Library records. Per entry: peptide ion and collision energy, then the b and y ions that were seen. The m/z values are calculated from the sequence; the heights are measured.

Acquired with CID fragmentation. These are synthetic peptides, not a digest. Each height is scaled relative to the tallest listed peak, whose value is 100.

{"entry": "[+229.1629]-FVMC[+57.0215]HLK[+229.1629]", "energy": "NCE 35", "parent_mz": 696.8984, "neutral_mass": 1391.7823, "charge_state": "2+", "mz": [376.276,1017.521,917.490,489.360,1016.558,904.437,377.239,476.307,786.449,607.348,626.419,767.378,508.783,452.722,459.249,509.264,393.728], "h": [100.00,79.98,77.00,68.02,66.99,62.99,62.01,58.01,48.00,47.00,46.00,39.99,8.00,7.00,5.00,5.00,4.00], "ion": ["y1+","b6+","y5+","y2+","y6+","b5+","b1+","b2+","y4+","b3+","y3+","b4+","y6++","b5++","y5++","b6++","y4++"]}

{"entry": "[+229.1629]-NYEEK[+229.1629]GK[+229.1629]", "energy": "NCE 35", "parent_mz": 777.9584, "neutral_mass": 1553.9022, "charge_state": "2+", "mz": [376.276,636.319,790.555,919.598,765.362,460.302,606.355,1211.704,1048.640,433.297,344.213,1122.620,507.276,524.824,590.324,1179.641,561.813], "h": [100.00,93.99,46.00,39.99,29.00,25.00,24.00,23.00,22.00,21.00,20.00,17.00,16.00,12.00,11.00,9.00,8.00], "ion": ["y1+","b3+","y3+","y4+","b4+","y4++","y6++","y6+","y5+","y2+","b1+","b5+","b2+","y5++","b6++","b6+","b5++"]}

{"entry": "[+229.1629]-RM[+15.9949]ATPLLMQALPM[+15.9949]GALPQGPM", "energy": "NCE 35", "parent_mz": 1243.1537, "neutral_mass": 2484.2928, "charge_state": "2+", "mz": [1471.833,1014.475,529.244,1957.063,979.035,917.422,1091.591,915.528,1028.612,1159.653,922.493,1027.562,1127.559,1287.711,1358.749,642.328,705.392,1120.102,1168.628,1780.916,736.420,858.464,1198.596,1715.921,1843.979,604.344,770.387,1457.695], "h": [100.00,71.88,68.75,37.50,28.12,25.00,18.75,15.62,15.62,15.62,12.50,12.50,12.50,12.50,12.50,9.38,9.38,9.38,9.38,9.38,6.25,6.25,6.25,6.25,6.25,3.12,3.12,3.12], "ion": ["b11+","y10+","y5+","b16+","b16++","y9+","b18++","b6+","b7+","b8+","b15++","b17++","y11+","b9+","b10+","y6+","b4+","b19++","b20++","y17+","b11++","b13++","y12+","b13+","b15+","b3+","y8+","y14+"]}

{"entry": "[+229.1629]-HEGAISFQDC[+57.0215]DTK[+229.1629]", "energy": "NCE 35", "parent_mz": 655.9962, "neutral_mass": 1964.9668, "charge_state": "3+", "mz": [376.276,607.804,477.323,550.290,592.350,867.408,624.330,745.333,737.414,752.381,795.856,687.819,571.771,615.287,248.639,824.446,971.515,412.727,498.237,367.229,369.211,995.467,1214.600,496.272,1099.573,486.261,553.293,434.208,735.858,312.669,277.150,707.348,800.380,1142.535,1229.567], "h": [100.00,95.61,94.14,86.77,85.30,85.30,80.86,72.07,58.84,41.19,41.19,33.81,29.42,29.42,25.00,25.00,25.00,22.06,19.12,14.71,14.71,13.23,11.77,10.30,10.30,8.83,8.83,7.35,7.35,5.88,4.41,4.41,4.41,2.94,1.47], "ion": ["y1+","b9++","y2+","b8++","y3+","y5+","b4+","b11++","b5+","y4+","b12++","b10++","y7++","y8++","b2++","b6+","b7+","b6++","y6++","b1+","b5++","y6+","b9+","b2+","b8+","b7++","b3+","y5++","y11++","b4++","b3++","y10++","y12++","y7+","y8+"]}

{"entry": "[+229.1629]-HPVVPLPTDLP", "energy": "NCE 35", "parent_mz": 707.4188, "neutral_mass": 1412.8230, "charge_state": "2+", "mz": [649.887,593.345,662.419,872.556,655.366,542.282,445.229,752.419,563.350,367.229,436.781,535.832,1185.683,851.487,1047.609,1070.656], "h": [100.00,66.02,22.00,13.00,11.00,7.00,6.00,6.00,3.00,2.00,2.00,2.00,2.00,1.00,1.00,1.00], "ion": ["b10++","b9++","b4+","b6+","y6+","y5+","y4+","y7+","b3+","b1+","b6++","b8++","b9+","y8+","y10+","b8+"]}

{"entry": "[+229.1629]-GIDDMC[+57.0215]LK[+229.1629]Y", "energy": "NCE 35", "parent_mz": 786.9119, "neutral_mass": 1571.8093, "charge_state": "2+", "mz": [696.375,630.330,943.494,1058.521,515.303,539.339,1173.548,643.820,1034.485,812.454,921.401,400.276,652.423,287.192,761.370,1286.632,472.251,529.764,587.278], "h": [100.00,98.00,93.99,77.00,72.02,22.00,16.00,15.00,15.00,14.00,13.00,11.00,11.00,9.00,9.00,4.00,2.00,2.00,1.00], "ion": ["b8++","b4+","y5+","y6+","b3+","y2+","y7+","y8++","b7+","y4+","b6+","b2+","y3+","b1+","b5+","y8+","y5++","y6++","y7++"]}

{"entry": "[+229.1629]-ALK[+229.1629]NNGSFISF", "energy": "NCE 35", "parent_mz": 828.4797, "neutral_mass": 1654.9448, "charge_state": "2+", "mz": [645.882,702.424,745.940,572.348,500.321,528.832,771.367,1143.689,1355.752,414.291,885.592,999.635,1242.668,1290.757,301.207,1056.657], "h": [100.00,91.02,64.99,33.01,6.00,5.00,4.00,3.00,3.00,2.00,2.00,2.00,2.00,2.00,1.00,1.00], "ion": ["b8++","b9++","b10++","b7++","b5++","b6++","y7+","b7+","y10+","b2+","b4+","b5+","y9+","b8+","b1+","b6+"]}

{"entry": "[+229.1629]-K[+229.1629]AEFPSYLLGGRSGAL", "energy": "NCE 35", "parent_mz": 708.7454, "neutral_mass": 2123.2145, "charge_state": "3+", "mz": [641.366,617.337,394.258,730.421,697.908,754.450,560.315,1190.653,843.505,467.792,559.834,934.576,658.465,787.508,782.961,587.428,1006.568,516.318,997.067,1093.600,1337.721,329.736,811.471,280.661,933.038,294.218,503.788,595.830,669.364,961.549,503.294,769.404,889.522,1118.661,547.304,1281.724,1537.801,733.886,1394.808,1466.764], "h": [100.00,87.99,79.98,64.99,58.98,47.00,40.99,39.99,36.01,35.01,33.01,28.00,27.00,26.00,22.00,21.00,18.01,15.00,14.00,12.00,11.00,10.00,9.00,8.00,7.00,6.00,6.00,6.00,5.00,5.00,4.00,3.00,3.00,3.00,2.00,2.00,2.00,1.00,1.00,1.00], "ion": ["b7++","y7+","b3++","y8+","b8++","b9++","y6+","y12+","y9+","b4++","b6++","b4+","b2+","b3+","b10++","b1+","y10+","b5++","b15++","y11+","y13+","b2++","b11++","y6++","b13++","b1++","y10++","y12++","y13++","b14++","y5+","y15++","b12++","b6+","y11++","b7+","y15+","y14++","b8+","y14+"]}

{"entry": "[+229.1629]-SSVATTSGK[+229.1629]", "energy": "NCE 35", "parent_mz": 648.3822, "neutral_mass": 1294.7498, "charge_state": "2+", "mz": [793.462,520.329,621.377,503.303,722.425,376.276,404.234,574.340,892.530,433.297,675.387,979.562,317.202,920.489,776.435,863.467,446.769,361.716], "h": [100.00,56.98,52.98,52.00,50.00,38.99,33.01,33.01,32.01,29.00,26.00,26.00,20.00,18.99,17.00,15.00,6.00,2.00], "ion": ["y6+","y3+","y4+","b3+","y5+","y1+","b2+","b4+","y7+","y2+","b5+","y8+","b1+","b8+","b6+","b7+","y7++","y5++"]}

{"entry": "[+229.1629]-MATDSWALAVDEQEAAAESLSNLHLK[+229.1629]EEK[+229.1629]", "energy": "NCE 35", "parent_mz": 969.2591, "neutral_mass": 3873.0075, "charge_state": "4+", "mz": [1014.081,1049.599,943.043,878.522,1114.120,1105.555,992.471,735.354,1275.661,835.006,778.464,1178.150,1176.592,376.276,1300.184,921.434,1349.719,1242.671,648.322,1385.663,900.148,676.389,785.769,867.125,677.927,700.068,978.562,1076.238,1104.703,621.385,828.783,991.619,505.318,743.083,1123.906,1166.920,1241.762,452.287,586.017,629.031,634.361,652.710,985.201,1148.263,1171.942,1390.687,432.248,552.855,1354.846,1442.205,1519.730,361.211,368.906,414.592,490.301,519.312,557.006,1080.892,317.684,533.295,1477.298], "h": [100.00,95.90,79.59,73.49,67.33,53.08,48.97,44.90,42.85,40.82,38.77,36.74,34.69,30.62,30.62,26.54,26.54,24.49,20.41,20.41,18.37,16.32,16.32,16.32,14.28,14.28,14.28,14.28,14.28,12.24,12.24,12.24,10.21,10.21,10.21,10.21,10.21,8.16,8.16,8.16,8.16,8.16,8.16,8.16,8.16,8.16,6.12,6.12,6.12,6.12,6.12,4.08,4.08,4.08,4.08,4.08,4.08,4.08,2.04,2.04,2.04], "ion": ["y14++","y15++","y12++","y11++","y16++","b8+","b7+","b5+","b10+","y10++","y9++","y17++","b9+","y1+","y19++","b6+","y20++","y18++","b4+","b24++","y20+++","y14+++","y17+++","y19+++","y7++","y15+++","y13++","y25+++","y5+","y6++","y18+++","y4+","y2+","y16+++","b27+++","b28+++","y6+","y7+++","y11+++","y12+++","y3+","y13+++","y23+++","y27+++","y28+++","b11+","b2+","y5++","y7+","b25++","b12+","b1+","y5+++","y6+++","y8+++","y9+++","y10+++","b26+++","y3++","b3+","y23++"]}

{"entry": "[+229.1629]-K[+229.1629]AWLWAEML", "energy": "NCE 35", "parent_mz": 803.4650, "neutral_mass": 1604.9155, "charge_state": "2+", "mz": [672.397,737.918,607.876,572.358,658.465,479.318,957.629,844.545,587.428,1143.708,1214.745,1343.788,649.301], "h": [100.00,68.02,37.01,31.01,13.00,12.00,11.00,7.00,4.00,4.00,4.00,3.00,1.00], "ion": ["b7++","b8++","b6++","b5++","b2+","b4++","b4+","b3+","b1+","b5+","b6+","b7+","y5+"]}

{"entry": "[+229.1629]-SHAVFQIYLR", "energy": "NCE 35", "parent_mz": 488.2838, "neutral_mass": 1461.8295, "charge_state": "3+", "mz": [450.250,312.687,469.777,564.350,451.266,839.477,263.153,525.298,624.367,454.261,175.119,692.409,386.221,420.242,227.634,506.793,288.203,588.324,771.435,644.866,938.546,505.295], "h": [100.00,82.76,75.88,68.95,65.53,62.06,58.64,55.18,55.18,51.71,44.82,44.82,37.94,34.47,31.03,17.24,10.35,10.35,10.35,6.90,6.90,3.45], "ion": ["b6++","b4++","y7++","y4+","y3+","y6+","b3++","b3+","b4+","b2+","y1+","y5+","b5++","y6++","b2++","b7++","y2+","b8++","b5+","b9++","y7+","y8++"]}

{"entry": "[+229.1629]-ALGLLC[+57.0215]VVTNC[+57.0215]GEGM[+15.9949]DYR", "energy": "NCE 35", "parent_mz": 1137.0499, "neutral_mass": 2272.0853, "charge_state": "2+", "mz": [1055.648,338.182,697.481,956.580,584.397,857.512,1218.451,1616.834,1935.918,471.313,657.266,1156.696,1317.520,1576.619,414.291,1003.361,1117.404,1270.739,1416.588,1689.703], "h": [100.00,66.65,66.65,66.65,50.00,50.00,50.00,50.00,50.00,33.33,33.33,33.33,33.33,33.33,16.66,16.66,16.66,16.66,16.66,16.66], "ion": ["b8+","y2+","b5+","b7+","b4+","b6+","y10+","b13+","b16+","b3+","y5+","b9+","y11+","y13+","b2+","y8+","y9+","b10+","y12+","y14+"]}

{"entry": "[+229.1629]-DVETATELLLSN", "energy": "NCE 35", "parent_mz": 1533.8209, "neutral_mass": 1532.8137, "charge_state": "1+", "mz": [1201.651,1088.567,1314.735,975.483,1401.767,745.393,846.441,674.356,573.308], "h": [100.00,75.00,58.98,41.99,23.00,11.00,11.00,6.00,5.00], "ion": ["b9+","b8+","b10+","b7+","b11+","b5+","b6+","b4+","b3+"]}